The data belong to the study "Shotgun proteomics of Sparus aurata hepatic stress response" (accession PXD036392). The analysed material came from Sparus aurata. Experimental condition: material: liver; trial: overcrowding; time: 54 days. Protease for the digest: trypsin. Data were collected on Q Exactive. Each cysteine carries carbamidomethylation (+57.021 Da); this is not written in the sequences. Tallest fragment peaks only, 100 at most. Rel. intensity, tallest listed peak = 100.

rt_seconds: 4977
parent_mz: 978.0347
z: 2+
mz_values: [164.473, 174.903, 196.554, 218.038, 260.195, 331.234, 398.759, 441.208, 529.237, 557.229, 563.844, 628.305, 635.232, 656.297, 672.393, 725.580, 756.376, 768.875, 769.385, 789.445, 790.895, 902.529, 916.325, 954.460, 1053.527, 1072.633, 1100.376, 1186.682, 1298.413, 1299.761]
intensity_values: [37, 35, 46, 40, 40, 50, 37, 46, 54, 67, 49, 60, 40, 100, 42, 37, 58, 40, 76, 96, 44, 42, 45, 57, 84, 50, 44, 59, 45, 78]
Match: SSTSGHVLNAVIGSNSLALK
Estimated probability: 99%
Mods: none | Chemical formula: C83H143N25O29 | Calculated mass: 1954.0484 Da | Mass error: +3.3 ppm | Share of listed intensity explained: 61% | Bonds covered: 10 of 19 | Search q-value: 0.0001 | Source protein: Glycerate kinase (GLYCTK, A0A671W8V3) | Protein's organism: Sparus aurata | Precursor neutral mass: 1954.055 Da
Peak labels: [(260.195, "y2"), (331.234, "y3"), (529.237, "a6"), (557.229, "b6"), (628.305, "a7"), (656.297, "b7"), (756.376, "b16 2+"), (769.385, "b8"), (789.445, "y8"), (902.529, "y9"), (954.460, "b10"), (1053.527, "b11"), (1072.633, "y11"), (1186.682, "y12"), (1299.761, "y13")]